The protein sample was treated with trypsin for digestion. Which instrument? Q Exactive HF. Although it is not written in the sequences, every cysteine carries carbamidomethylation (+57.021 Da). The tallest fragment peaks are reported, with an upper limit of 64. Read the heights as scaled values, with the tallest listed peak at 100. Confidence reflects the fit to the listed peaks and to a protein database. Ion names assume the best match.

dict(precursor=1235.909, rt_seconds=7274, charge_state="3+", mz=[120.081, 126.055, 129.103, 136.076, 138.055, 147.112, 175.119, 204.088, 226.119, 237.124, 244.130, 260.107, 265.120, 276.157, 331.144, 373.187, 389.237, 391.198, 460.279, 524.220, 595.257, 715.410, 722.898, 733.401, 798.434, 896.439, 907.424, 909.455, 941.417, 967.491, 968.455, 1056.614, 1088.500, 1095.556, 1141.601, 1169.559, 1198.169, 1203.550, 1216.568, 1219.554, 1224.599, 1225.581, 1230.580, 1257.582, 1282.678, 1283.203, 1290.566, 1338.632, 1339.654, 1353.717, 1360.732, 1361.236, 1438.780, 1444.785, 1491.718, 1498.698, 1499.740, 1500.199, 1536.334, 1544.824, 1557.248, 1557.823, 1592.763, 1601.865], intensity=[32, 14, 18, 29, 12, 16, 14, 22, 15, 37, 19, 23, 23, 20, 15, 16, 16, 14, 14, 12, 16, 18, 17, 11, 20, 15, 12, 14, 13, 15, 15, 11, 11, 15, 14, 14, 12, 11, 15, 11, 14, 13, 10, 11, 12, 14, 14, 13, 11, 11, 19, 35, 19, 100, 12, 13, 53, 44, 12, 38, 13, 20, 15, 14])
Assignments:
y1: 147.112
y3: 389.237
y4: 460.279
y6: 733.401
y7: 896.439
y8: 967.491
y9: 1095.556
y10: 1224.599
y11: 1338.632
b2: 265.120
y1-H2O: 129.103
a2: 237.124
immonium F: 120.081
immonium Y: 136.076
Best candidate: TYLQALPYFDRLDYVSMMCNEQAYCLAVE(me)K (confidence 0.30)